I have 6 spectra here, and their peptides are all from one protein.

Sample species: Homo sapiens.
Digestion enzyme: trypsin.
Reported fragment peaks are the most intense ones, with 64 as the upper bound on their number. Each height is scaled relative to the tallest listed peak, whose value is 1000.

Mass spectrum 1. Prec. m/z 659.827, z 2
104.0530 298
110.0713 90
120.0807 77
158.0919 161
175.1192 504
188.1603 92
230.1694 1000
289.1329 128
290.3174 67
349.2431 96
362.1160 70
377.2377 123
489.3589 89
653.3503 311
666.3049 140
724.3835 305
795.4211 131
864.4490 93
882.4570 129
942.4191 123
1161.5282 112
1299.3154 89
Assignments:
175.1192,y1
666.3049,y6
942.4191,y8
377.2377,b1
653.3503,b3
724.3835,b4
795.4211,b5
882.4570,b6
158.0919,y1-NH3
289.1329,y2-NH3
864.4490,b6-H2O
349.2431,a1
104.0530,immonium M
120.0807,immonium F
230.1694,cleaved tag
Peptide: (+229.16)-FFEAASMMR - very high

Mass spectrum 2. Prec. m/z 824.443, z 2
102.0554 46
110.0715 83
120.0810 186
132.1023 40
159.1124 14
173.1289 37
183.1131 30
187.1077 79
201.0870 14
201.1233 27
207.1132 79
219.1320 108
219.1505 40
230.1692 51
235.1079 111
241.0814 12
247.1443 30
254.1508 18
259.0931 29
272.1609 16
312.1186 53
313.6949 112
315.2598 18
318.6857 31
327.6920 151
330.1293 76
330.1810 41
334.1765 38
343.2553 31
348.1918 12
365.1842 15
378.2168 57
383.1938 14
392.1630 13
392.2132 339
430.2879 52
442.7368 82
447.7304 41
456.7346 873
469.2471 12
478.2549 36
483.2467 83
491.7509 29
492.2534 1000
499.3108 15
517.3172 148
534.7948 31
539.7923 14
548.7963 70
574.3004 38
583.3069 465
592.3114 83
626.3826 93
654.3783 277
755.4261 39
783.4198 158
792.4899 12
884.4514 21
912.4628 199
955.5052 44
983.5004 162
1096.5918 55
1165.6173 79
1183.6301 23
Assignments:
132.1023,y1
219.1320,y2
343.2553,b1
430.2879,b2
517.3172,b3
654.3783,b4
783.4198,b5
912.4628,b6
456.7346,b6^2+
983.5004,b7
492.2534,b7^2+
1096.5918,b8
548.7963,b8^2+
592.3114,b9^2+
201.1233,y2-H2O
499.3108,b3-H2O
447.7304,b6-H2O^2+
483.2467,b7-H2O^2+
539.7923,b8-H2O^2+
583.3069,b9-H2O^2+
315.2598,a1
626.3826,a4
755.4261,a5
955.5052,a7
159.1124,internal VS-CO
187.1077,internal VS
201.0870,internal EA
207.1132,internal SF-CO
219.1505,internal FV-CO
235.1079,internal SF
241.0814,internal EE-H2O
247.1443,internal FV
254.1508,internal ALS-H2O
259.0931,internal EE
272.1609,internal ALS
312.1186,internal EEA-H2O
330.1293,internal EEA
330.1810,internal LSF-H2O
334.1765,internal SFV
348.1918,internal LSF
102.0554,immonium E
110.0715,immonium H
120.0810,immonium F
230.1692,cleaved tag
Peptide: (+229.16)-LSSHEEALSFVSL - very high

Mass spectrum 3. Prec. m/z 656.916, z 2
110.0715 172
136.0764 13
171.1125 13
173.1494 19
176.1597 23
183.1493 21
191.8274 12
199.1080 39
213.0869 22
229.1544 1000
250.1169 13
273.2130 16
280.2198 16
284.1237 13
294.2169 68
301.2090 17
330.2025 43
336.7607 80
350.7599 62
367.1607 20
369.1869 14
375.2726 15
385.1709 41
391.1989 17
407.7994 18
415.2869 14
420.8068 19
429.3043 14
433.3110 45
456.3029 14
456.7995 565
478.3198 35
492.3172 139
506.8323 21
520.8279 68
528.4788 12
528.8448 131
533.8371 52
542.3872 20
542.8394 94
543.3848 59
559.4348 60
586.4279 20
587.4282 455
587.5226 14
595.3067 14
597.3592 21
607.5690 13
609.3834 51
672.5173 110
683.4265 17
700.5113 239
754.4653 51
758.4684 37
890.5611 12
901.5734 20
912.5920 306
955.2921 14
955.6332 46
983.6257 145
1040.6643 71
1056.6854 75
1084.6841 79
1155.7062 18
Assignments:
229.1544,y2
330.2025,y3
587.4282,b1
700.5113,b2
912.5920,b4
456.7995,b4^2+
983.6257,b5
492.3172,b5^2+
1084.6841,b6
542.8394,b6^2+
595.3067,y6-H2O
533.8371,b6-H2O^2+
559.4348,a1
672.5173,a2
955.6332,a5
1056.6854,a6
171.1125,internal TP-CO
199.1080,internal TP
213.0869,internal PD
284.1237,internal PDA
385.1709,internal PDAT
Peptide: (+229.16)-K(+229.16)IPDATPL - high

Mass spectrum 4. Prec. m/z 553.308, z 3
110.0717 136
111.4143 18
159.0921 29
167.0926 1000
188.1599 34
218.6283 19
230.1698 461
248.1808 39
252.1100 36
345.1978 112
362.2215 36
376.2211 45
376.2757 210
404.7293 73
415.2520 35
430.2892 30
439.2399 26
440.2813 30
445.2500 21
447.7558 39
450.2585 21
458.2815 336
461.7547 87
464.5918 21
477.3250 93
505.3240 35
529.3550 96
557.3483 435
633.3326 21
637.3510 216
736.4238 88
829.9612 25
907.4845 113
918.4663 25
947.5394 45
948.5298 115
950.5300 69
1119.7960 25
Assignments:
376.2757,y1
477.3250,y2
637.3510,y3
736.4238,y4
907.4845,y6
345.1978,b1
458.2815,b2
557.3483,b3
376.2211,b4^2+
404.7293,b5^2+
461.7547,b6^2+
445.2500,y6-H2O^2+
430.2892,a2
529.3550,a3
252.1100,internal H(+57.02)G
110.0717,immonium H
230.1698,cleaved tag
Peptide: (+229.16)-DLVH(+57.02)GNVC(+57.02)TK(+229.16) - high

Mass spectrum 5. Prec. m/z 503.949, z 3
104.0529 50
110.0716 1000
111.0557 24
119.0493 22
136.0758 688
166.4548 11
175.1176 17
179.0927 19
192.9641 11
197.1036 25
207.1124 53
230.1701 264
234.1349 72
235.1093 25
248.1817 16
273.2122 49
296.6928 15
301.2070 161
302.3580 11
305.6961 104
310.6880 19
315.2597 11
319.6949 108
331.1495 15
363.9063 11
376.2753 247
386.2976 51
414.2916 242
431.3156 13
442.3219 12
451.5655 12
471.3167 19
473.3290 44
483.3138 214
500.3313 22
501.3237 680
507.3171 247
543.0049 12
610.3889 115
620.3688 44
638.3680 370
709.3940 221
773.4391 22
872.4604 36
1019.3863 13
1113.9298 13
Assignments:
376.2753,y1
507.3171,y2
709.3940,y4
872.4604,y5
301.2070,b1
414.2916,b2
501.3237,b3
319.6949,b4^2+
483.3138,b3-H2O
620.3688,b4-H2O
310.6880,b4-H2O^2+
273.2122,a1
386.2976,a2
473.3290,a3
207.1124,internal YA-CO
235.1093,internal YA
104.0529,immonium M
110.0716,immonium H
136.0758,immonium Y
230.1701,cleaved tag
Peptide: (+229.16)-AISHYAMMK(+229.16) - very high

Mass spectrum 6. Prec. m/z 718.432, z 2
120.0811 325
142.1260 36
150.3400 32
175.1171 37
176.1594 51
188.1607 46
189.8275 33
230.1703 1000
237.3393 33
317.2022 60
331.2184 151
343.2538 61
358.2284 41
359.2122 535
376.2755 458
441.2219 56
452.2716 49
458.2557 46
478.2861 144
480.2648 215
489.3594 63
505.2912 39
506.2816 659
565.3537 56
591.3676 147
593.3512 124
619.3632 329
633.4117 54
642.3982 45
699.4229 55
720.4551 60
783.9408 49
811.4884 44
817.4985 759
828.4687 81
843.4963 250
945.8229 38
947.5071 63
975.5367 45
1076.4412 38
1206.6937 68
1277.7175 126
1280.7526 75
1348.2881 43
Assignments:
376.2755,y1
489.3594,y2
633.4117,y4
817.4985,y6
359.2122,b1
506.2816,b2
619.3632,b3
947.5071,b7
331.2184,a1
478.2861,a2
591.3676,a3
120.0811,immonium F
230.1703,cleaved tag
Peptide: (+229.16)-EFLPSGSLK(+229.16) - very high

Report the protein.
Tyrosine-protein kinase JAK1 (JAK1, P23458).

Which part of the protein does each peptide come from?
KIPDATPL (142-149), AISHYAMMK (196-204), LSSHEEALSFVSL (396-408), FFEAASMMR (635-643), DLVHGNVCTK (709-718), EFLPSGSLK (957-965).

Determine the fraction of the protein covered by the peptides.
Together they cover 58 out of 1154 residues (5%).